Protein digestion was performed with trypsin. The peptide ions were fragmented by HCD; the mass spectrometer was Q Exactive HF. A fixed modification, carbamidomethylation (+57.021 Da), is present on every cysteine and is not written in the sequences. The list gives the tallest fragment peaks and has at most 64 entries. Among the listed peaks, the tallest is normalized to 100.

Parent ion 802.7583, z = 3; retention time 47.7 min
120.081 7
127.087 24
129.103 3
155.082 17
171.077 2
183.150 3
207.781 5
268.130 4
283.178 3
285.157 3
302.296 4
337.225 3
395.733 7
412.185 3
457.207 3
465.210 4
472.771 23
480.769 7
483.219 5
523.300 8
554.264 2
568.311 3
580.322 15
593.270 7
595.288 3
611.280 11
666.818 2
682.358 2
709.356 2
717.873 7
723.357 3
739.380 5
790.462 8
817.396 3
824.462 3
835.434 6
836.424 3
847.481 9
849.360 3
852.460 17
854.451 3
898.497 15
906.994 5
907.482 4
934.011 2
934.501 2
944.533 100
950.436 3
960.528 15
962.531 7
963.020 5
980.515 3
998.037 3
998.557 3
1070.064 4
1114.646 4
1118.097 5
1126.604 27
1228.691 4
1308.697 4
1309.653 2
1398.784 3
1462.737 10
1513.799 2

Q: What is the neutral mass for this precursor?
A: 2405.253 Da. Working: subtract the proton mass 1.00728 from the m/z, then multiply by 3.

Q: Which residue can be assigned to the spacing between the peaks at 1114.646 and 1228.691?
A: Observed 114.045, residue mass 114.043, matched to asparagine (N).

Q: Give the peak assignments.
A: 523.300 [y5], 580.322 [y6], 790.462 [y8], 395.733 [y8^2], 847.481 [y9], 944.533 [y10], 472.771 [y10^2], 1114.646 [y12], 1228.691 [y13], 1398.784 [y15], 1513.799 [y16], 898.497 [y19^2], 934.011 [y20^2], 962.531 [y21^2], 998.037 [y22^2], 1070.064 [y24^2], 1126.604 [y25^2], 155.082 [b2], 268.130 [b3], 412.185 [b5], 483.219 [b6], 611.280 [b8], 1462.737 [b17], 1118.097 [y25-NH3^2], 465.210 [b6-H2O], 593.270 [b8-H2O], 666.818 [b16-NH3^2], 723.357 [b17-NH3^2], 127.087 [a2], 171.077 [int. P(+15.99)G], 283.178 [int. PGK], 285.157 [int. GLN], 457.207 [int. P(+15.99)GSAGA], 568.311 [int. PGKDGL]

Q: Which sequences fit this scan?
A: GPP(+15.99)GSAGAPGKDGLNGLPGPIGPPGPR, high

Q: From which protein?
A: Collagen alpha-1(I) chain (COL1A1, P02452), residues 1142 to 1168.

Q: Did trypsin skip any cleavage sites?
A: 1 missed: after K11.

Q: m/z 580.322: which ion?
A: m/z 580.322 corresponds to y6, i.e. the last 6 residues (GPPGPR), charge 1+.

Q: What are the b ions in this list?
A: b2, b3, b5, b6, b8 and b17.